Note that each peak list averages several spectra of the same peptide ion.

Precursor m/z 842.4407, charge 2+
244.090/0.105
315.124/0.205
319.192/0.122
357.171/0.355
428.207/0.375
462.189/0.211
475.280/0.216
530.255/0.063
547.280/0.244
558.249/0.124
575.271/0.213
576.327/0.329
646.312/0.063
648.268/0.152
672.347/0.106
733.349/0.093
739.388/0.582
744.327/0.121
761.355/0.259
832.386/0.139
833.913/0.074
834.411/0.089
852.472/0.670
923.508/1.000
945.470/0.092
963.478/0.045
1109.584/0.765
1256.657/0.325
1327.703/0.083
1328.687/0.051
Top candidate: INEAFWALYTGVATK [99%]
Matched intensity: 92%; Backbone bonds with an ion: 9 of 14; Residues the ladder does not order: I1-E3, G11-V12, A13-K15
What each peak is: NE internal = 244.090 | NEA internal = 315.124 | y3 = 319.192 | b3 = 357.171 | b4 = 428.207 | NEAF internal = 462.189 | y5 = 475.280 | a5 = 547.280 | b5-NH3 = 558.249 | b5 = 575.271 | y6 = 576.327 | a6 = 733.349 | y7 = 739.388 | b6-NH3 = 744.327 | b6 = 761.355 | b7 = 832.386 | prec-NH3++ = 833.913 | prec-NH3++ isotope = 834.411 | y8 = 852.472 | y9 = 923.508 | b8 = 945.470 | y10 = 1109.584 | y11 = 1256.657

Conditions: The sample derives from Zea mays. Peptides were fragmented with CID.